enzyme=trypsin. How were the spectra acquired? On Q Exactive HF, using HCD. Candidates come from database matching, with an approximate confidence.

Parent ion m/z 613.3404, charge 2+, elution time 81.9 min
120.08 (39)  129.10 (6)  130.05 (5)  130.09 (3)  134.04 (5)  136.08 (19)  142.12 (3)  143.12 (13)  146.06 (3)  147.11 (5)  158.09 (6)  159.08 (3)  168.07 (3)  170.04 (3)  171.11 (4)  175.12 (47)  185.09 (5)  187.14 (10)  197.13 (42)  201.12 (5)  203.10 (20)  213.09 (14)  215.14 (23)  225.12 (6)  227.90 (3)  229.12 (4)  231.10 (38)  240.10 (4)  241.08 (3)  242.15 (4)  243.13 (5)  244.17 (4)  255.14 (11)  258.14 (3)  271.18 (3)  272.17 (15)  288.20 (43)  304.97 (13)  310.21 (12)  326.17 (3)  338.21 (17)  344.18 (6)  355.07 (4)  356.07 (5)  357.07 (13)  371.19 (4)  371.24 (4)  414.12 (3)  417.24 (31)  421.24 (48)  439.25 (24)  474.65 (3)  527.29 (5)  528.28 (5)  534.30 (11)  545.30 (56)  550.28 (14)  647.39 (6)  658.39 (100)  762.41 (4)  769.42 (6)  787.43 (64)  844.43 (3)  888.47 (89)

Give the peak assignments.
{"175.12": "y1 +R", "288.20": "y2 +L", "417.24": "y3 +E", "545.30": "y4 +Q", "658.39": "y5 +L", "787.43": "y6 +E", "888.47": "y7 +T", "225.12": "b2 +[-17.0265]-QL", "338.21": "b3 +I", "439.25": "b4 +T", "158.09": "y1-NH3", "271.18": "y2-NH3", "527.29": "y4-H2O", "528.28": "y4-NH3", "769.42": "y6-H2O", "421.24": "b4-H2O", "550.28": "b5-H2O", "197.13": "a2", "310.21": "a3", "187.14": "int(IT-CO)", "203.10": "int(TE-CO)", "213.09": "int(TE-H2O)", "215.14": "int(IT)", "231.10": "int(TE)", "242.15": "int(LQ)", "243.13": "int(EL)", "326.17": "int(ITE-H2O)", "344.18": "int(ITE)", "371.19": "int(ELQ)"}

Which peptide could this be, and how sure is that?
[-17.0265]-QLITELQELR (secure, 99%)

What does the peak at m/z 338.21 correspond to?
The annotation at m/z 338.21 is b3, which stands for the first 3 residues (QLI), charge 1+.